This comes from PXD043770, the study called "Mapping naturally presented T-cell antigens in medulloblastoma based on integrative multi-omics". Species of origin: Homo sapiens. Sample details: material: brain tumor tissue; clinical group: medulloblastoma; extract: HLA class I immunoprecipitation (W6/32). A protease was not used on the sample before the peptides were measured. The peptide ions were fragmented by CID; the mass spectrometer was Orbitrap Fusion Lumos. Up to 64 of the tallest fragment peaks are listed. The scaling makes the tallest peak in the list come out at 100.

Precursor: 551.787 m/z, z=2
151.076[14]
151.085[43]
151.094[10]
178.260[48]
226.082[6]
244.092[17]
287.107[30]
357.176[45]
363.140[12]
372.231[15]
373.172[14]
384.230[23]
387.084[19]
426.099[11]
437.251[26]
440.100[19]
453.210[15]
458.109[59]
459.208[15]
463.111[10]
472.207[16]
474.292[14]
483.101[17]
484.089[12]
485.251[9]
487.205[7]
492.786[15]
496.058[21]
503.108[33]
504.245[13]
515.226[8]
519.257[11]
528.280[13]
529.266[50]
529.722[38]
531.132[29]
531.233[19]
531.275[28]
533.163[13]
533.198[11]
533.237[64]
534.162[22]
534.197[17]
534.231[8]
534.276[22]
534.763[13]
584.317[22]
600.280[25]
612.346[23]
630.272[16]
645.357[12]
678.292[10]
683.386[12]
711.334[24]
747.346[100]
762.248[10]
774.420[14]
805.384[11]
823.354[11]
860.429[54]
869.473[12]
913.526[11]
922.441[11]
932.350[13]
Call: AYNAVVRYF
Certainty: 0.90
Formula: C53H75N13O13; Calculated monoisotopic mass: 1101.5607 Da; Explained intensity: 5%; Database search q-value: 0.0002; Species: Homo sapiens
Identified fragments: 485.25 [y3+], 519.26 [b5+], 584.32 [y4+], 683.39 [y5+], 774.42 [b7+]